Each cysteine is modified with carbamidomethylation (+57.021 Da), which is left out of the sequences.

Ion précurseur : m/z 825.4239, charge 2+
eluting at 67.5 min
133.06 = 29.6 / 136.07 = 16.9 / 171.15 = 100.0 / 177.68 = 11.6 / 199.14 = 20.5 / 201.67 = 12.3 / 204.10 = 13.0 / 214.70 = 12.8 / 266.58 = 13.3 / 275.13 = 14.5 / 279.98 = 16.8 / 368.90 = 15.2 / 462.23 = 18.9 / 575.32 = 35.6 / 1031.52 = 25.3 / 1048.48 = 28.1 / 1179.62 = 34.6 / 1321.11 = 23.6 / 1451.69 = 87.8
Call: VVGDTFDELVLNSNK - 0.90
PTMs: none | Share of listed intensity explained: 54% | Cleavages seen: 4 of 14 | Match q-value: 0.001 | Order taken from the database: G3-F6, D7-V10, N12-K15
Fragment matches:
* 171.15 = a_2
* 199.14 = b_2
* 462.23 = y_4
* 575.32 = y_5
* 1031.52 = y_9
* 1451.69 = y_13

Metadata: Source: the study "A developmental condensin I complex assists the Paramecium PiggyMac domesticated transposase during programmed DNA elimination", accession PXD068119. Organism of origin: Paramecium tetraurelia. Proteins were subjected to digestion with trypsin. Run on timsTOF Pro 2.